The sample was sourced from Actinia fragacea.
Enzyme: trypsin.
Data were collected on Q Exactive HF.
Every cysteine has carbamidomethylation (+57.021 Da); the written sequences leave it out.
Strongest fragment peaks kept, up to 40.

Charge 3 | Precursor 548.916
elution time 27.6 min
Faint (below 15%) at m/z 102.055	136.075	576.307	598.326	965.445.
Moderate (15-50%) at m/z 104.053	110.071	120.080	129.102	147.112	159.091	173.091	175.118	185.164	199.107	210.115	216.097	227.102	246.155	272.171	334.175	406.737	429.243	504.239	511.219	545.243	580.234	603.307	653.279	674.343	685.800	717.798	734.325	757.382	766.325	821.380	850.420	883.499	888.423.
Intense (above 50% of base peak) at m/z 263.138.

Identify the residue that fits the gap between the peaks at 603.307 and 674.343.
Between the peaks lies a gap of 71.036, matching alanine (A), for which the residue mass is 71.037.

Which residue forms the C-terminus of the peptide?
Arginine, written R.

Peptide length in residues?
Its length is 14 residues.

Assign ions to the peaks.
  511.219 y13³⁺
  766.325 y13²⁺
  246.155 y2
  674.343 y6
  717.798 y12²⁺
  504.239 y4
  104.053 M immonium
  734.325 y13-CH4SO²⁺
  653.279 y11²⁺
  888.423 y8-CH4SO
  110.071 H immonium
  757.382 y7-CH4SO
  580.234 internal-PETDH
  603.307 y5
  175.118 y1
  545.243 y9²⁺
  685.800 y12-CH4SO²⁺
  821.380 y7
  102.055 E immonium

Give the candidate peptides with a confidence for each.
LPETDHMM[Oxidation]AVEEAR, high